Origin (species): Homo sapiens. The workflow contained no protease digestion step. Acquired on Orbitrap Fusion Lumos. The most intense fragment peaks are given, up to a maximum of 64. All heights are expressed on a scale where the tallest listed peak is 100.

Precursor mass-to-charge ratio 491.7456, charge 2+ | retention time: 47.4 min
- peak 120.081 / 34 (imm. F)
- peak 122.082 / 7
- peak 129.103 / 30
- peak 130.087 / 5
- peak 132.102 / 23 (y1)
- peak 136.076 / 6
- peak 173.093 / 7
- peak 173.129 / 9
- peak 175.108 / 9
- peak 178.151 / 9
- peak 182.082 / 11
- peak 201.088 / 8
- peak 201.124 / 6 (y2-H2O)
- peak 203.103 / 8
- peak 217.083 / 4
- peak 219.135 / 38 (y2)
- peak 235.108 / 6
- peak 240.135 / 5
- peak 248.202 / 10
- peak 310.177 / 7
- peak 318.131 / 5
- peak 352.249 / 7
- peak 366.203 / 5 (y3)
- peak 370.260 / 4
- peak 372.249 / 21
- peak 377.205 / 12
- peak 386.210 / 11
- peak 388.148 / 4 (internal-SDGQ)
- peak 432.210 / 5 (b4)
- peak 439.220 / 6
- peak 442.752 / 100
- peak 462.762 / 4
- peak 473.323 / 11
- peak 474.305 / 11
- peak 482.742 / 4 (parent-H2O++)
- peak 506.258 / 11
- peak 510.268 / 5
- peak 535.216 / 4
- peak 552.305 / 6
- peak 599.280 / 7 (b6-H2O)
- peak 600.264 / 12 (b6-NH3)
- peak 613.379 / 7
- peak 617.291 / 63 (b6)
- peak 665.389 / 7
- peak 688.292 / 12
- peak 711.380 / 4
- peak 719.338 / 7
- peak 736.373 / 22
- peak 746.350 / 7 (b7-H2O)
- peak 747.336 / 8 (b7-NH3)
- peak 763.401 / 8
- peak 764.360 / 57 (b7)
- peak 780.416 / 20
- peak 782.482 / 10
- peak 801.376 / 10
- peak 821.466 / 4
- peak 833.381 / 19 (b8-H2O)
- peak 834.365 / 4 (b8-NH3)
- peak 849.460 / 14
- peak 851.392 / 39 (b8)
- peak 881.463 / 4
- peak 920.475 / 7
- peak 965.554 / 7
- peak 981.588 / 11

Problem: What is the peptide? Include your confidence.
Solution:
* KTSDGQFSL: 0.99
Likely co-fragmented peptide: TTDIIEKY, charge 2, m/z 491.76; its peaks: 182.082 [y1]; 203.103 [b2]; 310.177 [y2]; 318.131 [b3]; 439.220 [y3]; 552.305 [y4]; 665.389 [y5]; 780.416 [y6]; 881.463 [y7]